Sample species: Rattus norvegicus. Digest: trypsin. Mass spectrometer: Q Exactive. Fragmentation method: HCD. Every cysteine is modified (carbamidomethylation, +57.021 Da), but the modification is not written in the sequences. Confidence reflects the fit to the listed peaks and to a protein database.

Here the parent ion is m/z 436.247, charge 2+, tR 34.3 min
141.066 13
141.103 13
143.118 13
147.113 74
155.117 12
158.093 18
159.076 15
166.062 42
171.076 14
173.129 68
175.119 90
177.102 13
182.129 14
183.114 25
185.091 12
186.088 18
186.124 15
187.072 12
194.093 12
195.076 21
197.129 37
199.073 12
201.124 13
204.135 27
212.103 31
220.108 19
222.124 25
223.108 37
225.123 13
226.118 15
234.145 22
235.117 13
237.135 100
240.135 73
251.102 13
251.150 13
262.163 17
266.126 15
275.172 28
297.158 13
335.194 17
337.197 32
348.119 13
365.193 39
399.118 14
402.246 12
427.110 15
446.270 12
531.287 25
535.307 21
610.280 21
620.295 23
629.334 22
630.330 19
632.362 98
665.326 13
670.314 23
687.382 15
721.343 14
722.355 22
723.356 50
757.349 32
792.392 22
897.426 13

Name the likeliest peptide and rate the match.
[Gln->pyro-Glu]-QKPSLTSK, probability 98%

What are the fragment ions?
mz,ion
147.113,y1
234.145,y2
335.194,y3
535.307,y5
632.362,y6
240.135,b2
222.124,b2-H2O
223.108,b2-NH3

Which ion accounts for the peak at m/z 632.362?
The signal at m/z 632.362 corresponds to y6, namely the last 6 residues (PSLTSK), charge 1+.

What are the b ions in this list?
b2.